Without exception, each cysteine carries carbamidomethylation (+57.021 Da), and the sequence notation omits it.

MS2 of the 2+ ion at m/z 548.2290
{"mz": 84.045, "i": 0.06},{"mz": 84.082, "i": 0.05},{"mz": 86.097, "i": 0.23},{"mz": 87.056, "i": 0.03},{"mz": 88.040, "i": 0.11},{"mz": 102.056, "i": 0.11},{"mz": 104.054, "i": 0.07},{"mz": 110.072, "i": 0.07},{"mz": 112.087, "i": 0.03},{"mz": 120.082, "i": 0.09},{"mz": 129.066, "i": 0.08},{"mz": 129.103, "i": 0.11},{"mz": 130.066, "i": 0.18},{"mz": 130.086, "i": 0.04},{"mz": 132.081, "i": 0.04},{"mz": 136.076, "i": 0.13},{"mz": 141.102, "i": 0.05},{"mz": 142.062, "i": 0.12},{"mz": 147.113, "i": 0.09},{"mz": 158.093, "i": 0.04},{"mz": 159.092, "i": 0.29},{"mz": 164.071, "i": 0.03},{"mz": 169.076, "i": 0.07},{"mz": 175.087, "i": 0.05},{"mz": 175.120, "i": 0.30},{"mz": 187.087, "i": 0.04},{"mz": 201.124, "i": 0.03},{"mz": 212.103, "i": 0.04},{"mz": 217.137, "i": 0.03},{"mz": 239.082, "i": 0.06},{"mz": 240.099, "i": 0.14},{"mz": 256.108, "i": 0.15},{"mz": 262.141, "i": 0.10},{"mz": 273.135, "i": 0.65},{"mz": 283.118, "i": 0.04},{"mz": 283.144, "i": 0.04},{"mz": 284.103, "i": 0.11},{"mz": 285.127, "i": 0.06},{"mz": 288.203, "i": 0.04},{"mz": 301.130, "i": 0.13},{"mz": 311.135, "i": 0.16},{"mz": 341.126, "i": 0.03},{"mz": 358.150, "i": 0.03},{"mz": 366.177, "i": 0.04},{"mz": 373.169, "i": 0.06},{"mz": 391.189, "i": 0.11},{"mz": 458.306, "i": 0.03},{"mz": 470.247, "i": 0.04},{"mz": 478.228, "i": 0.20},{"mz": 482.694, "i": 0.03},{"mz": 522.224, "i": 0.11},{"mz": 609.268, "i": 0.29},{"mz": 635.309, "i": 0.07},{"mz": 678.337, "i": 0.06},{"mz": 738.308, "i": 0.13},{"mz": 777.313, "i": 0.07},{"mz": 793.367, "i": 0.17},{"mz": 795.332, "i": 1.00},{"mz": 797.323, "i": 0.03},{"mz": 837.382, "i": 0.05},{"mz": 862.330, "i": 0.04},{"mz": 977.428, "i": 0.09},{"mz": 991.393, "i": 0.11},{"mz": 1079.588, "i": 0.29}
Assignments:
84.05  immonium E-H2O
87.06  a1+
102.06  immonium E
104.05  immonium M
112.09  immonium R-NH3
158.09  y1-NH3+
159.09  immonium W
175.12  y1+
273.14  a2+
283.12  b2-H2O+
284.10  b2-NH3+
301.13  b2+
341.13  b3-NH3+
358.15  b3+
391.19  y3+
478.23  y4+
482.69  y8-NH3++
609.27  y5+
738.31  y6+
777.31  y7-H2O+
795.33  y7+
Possible sequences:
1) NWGEMSSER (prob. 0.99)
Modifications: none
Formula: C44H66N14O17S
Mass error: -1.5 ppm
Protein: 40S ribosomal protein S12 (SMACR_02194, A0A8S8ZUY9)
Taxon: Sordaria macrospora

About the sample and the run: This sample is of Sordaria macrospora origin. Conditions of this sample: material: mycelium; medium: Sordaria Westergaard's medium with 50 nM biotin and 40 mg/L arginine; time: 4 days growth; treatment: biotin boost 10 µM, 30 min; extract: biotin affinity purification (Strep-Tactin). Digestion: trypsin. For these measurements the instrument was Q Exactive HF. Processing: isotope clusters collapsed and converted to charge 1; other peaks left as measured.